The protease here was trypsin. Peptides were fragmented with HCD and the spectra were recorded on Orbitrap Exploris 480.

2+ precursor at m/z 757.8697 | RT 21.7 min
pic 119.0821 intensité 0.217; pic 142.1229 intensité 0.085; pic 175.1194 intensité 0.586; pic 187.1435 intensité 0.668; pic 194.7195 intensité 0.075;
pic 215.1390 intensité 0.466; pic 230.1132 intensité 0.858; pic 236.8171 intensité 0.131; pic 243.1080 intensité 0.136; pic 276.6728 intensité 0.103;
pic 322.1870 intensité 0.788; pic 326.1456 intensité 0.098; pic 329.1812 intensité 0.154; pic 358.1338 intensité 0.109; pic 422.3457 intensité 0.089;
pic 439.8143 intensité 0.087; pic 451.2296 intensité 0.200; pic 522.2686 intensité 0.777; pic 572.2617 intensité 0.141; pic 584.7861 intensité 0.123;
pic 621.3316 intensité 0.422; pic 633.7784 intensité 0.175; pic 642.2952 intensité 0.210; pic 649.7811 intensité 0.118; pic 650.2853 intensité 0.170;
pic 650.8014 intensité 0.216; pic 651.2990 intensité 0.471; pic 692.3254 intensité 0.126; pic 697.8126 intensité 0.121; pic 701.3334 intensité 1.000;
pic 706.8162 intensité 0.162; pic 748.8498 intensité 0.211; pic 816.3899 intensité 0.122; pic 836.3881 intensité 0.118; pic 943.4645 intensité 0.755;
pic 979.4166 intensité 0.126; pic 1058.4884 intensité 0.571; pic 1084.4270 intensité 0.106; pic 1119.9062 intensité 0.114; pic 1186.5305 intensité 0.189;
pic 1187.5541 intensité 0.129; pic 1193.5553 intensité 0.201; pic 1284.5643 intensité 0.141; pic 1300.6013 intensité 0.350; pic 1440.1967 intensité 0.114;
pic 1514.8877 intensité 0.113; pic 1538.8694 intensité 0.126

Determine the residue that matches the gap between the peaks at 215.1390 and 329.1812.
Here the gap is 114.0422, a match for asparagine (N) with its residue mass of 114.0429.

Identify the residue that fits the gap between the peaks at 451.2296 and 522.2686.
A residue mass of 71.0371, that of alanine (A), matches the observed gap of 71.0390.

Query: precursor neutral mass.
1513.725 Da, found by subtracting 1.00728 from the m/z and multiplying the difference by 2.

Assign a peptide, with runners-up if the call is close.
1. ITNQDGQHVAEFR (99%)

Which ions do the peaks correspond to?
175.1194 -> y1+ | 187.1435 -> a2+ | 215.1390 -> b2+ | 243.1080 -> NQ internal | 322.1870 -> y2+ | 329.1812 -> b3+ | 358.1338 -> NQD internal | 451.2296 -> y3+ | 522.2686 -> y4+ | 572.2617 -> b5+ | 584.7861 -> y10-H2O++ | 621.3316 -> y5+ | 642.2952 -> y11-NH3++ | 650.8014 -> y11++ | 692.3254 -> y12-H2O++ | 701.3334 -> y12++ | 943.4645 -> y8+ | 1058.4884 -> y9+ | 1193.5553 -> b11+ | 1300.6013 -> y11+

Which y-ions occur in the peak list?
y1, y2, y3, y4, y5, y8, y9, y11 and y12.

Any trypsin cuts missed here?
The peptide contains none.

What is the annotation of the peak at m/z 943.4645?
m/z 943.4645 corresponds to y8+, i.e. the last 8 residues (GQHVAEFR), charge 1+.

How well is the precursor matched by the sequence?
The theoretical value, m/z 757.8710, yields a relative error of -1.7 ppm.